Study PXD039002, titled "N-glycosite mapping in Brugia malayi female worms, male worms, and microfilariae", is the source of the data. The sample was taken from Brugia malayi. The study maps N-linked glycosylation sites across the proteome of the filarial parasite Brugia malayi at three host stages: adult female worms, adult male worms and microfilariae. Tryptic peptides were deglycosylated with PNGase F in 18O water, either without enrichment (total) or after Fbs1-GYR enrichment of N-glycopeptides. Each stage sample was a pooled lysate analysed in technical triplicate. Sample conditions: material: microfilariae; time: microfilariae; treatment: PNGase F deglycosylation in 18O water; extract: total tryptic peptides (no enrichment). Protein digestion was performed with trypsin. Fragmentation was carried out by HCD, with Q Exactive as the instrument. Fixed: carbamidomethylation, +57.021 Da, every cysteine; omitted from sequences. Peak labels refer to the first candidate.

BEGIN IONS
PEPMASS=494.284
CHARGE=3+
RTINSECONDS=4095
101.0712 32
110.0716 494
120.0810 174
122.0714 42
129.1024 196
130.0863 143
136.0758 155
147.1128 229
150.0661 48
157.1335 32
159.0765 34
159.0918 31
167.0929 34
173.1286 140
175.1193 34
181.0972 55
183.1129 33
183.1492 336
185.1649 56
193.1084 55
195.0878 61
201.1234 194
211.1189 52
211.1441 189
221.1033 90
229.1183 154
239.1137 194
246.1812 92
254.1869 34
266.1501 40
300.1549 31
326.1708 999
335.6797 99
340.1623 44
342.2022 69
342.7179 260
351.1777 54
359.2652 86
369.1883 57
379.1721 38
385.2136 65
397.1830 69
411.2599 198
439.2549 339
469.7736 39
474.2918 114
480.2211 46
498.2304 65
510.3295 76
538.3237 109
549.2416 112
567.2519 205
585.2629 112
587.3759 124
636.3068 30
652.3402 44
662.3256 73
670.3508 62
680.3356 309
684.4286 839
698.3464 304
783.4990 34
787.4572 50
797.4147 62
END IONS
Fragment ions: 147.1128 y1 +K, 246.1812 y2 +V, 359.2652 y3 +L, 474.2918 y4 +D, 587.3759 y5 +L, 684.4286 y6 +P, 342.7179 y6^2, 783.4990 y7 +V, 159.0765 b2 +GT, 397.1830 b4 +TH, 498.2304 b5 +T, 585.2629 b6 +S, 698.3464 b7 +I, 797.4147 b8 +V, 129.1024 y1-18, 130.0863 y1-17, 379.1721 b4-18, 480.2211 b5-18, 567.2519 b6-18, 680.3356 b7-18, 369.1883 a4, 670.3508 a7, 173.1286 internal SI-28, 183.1129 internal SI-18, 183.1492 internal PL-28, 201.1234 internal SI, 211.1189 internal TH-28, 211.1441 internal PL, 221.1033 internal TH-18, 229.1183 internal LD, 239.1137 internal TH, 326.1708 internal PLD, 340.1623 internal TTH, 342.2022 internal LDL, 439.2549 internal PLDL, 538.3237 internal PLDLV, 110.0716 imm. H
Putative peptide: GTTHTSIVPLDLVK (0.99)
Cleavages seen: 11 of 13; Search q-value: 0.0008; Protein's organism: Brugia malayi; Termini: one end was not made by the enzyme